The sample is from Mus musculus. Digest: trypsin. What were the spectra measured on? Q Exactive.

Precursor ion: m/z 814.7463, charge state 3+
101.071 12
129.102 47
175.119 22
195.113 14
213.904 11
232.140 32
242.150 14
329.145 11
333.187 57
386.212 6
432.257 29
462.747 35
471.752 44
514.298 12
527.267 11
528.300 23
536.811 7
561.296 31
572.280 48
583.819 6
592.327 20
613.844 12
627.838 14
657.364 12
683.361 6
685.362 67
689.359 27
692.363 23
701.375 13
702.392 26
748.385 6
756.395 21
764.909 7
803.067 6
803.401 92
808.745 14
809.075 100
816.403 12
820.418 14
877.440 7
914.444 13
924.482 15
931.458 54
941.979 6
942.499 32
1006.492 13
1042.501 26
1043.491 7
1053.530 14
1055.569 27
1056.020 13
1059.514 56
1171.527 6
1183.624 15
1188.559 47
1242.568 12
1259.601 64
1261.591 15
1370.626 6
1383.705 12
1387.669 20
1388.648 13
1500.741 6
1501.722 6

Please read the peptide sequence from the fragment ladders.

With m/z 814.7463 and charge 3+, the precursor has a neutral mass of 2441.217 Da.

y ladder (C-terminus first), start = water + proton (19.018):
y1 175.119: +156.101 = R
y2 232.140: +57.021 = G
y3 333.187: +101.047 = T
y4 432.257: +99.070 = V
y5 561.296: +129.039 = E
y6 689.359: +128.063 = Q
y7 803.401: +114.042 = N
y8 931.458: +128.057 = Q
y9 1059.514: +128.056 = Q
y10 1188.559: +129.045 = E
y11 1259.601: +71.042 = A
y12 1387.669: +128.068 = Q
y13 1500.741: +113.072 = L/I
End of the y ladder to MH+: 941.48 = residues not identified by this step

b-ion ladder, read starting at the N-terminus, from a single proton (1.007):
b 386.212: +385.205 = residues not identified by this step
b 572.280: +186.068 = maybe W, or A + D, or E + G; order not shown
b 685.362: +113.082 = L/I
b 942.499: +257.137 = maybe E + K, or R + T; order not shown
b 1055.569: +113.070 = L/I
b 1183.624: +128.055 = Q
b 1383.705: +200.081 = maybe A + E; order not shown

These singly charged ions give only part of the sequence: <gap 385.205><gap 186.068>L<gap 257.137>LQAEQQNQEVTGR. Each L may be isoleucine.

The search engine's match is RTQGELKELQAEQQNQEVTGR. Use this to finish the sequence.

RTQ weighs 385.207, for the gap of 385.205.
GE weighs 186.064, for the gap of 186.068.
KE weighs 257.138, for the gap of 257.137.
Peptide mass: 2441.226 Da (calculated).

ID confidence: 0.99
Peaks accounted for: 175.119 (y(1)), 232.140 (y(2)), 333.187 (y(3)), 432.257 (y(4)), 561.296 (y(5)), 689.359 (y(6)), 803.401 (y(7)), 931.458 (y(8)), 1059.514 (y(9)), 1188.559 (y(10)), 1259.601 (y(11)), 1387.669 (y(12)), 1500.741 (y(13)), 386.212 (b(3)), 572.280 (b(5)), 685.362 (b(6)), 942.499 (b(8)), 471.752 (b(8)²⁺), 1055.569 (b(9)), 528.300 (b(9)²⁺), 1183.624 (b(10)), 592.327 (b(10)²⁺), 627.838 (b(11)²⁺), 1383.705 (b(12)), 692.363 (b(12)²⁺), 756.395 (b(13)²⁺), 820.418 (b(14)²⁺), 877.440 (b(15)²⁺), 914.444 (y(8)-NH3), 1042.501 (y(9)-NH3), 1171.527 (y(10)-NH3), 1242.568 (y(11)-NH3), 1370.626 (y(12)-NH3), 924.482 (b(8)-H2O), 462.747 (b(8)-H2O²⁺), 583.819 (b(10)-NH3²⁺), 683.361 (b(12)-H2O²⁺), 657.364 (a(6)), 808.745 (precursor-H2O³⁺), 809.075 (precursor-NH3³⁺), 242.150 (int. LQ), 329.145 (int. QAE), 101.071 (imm. Q)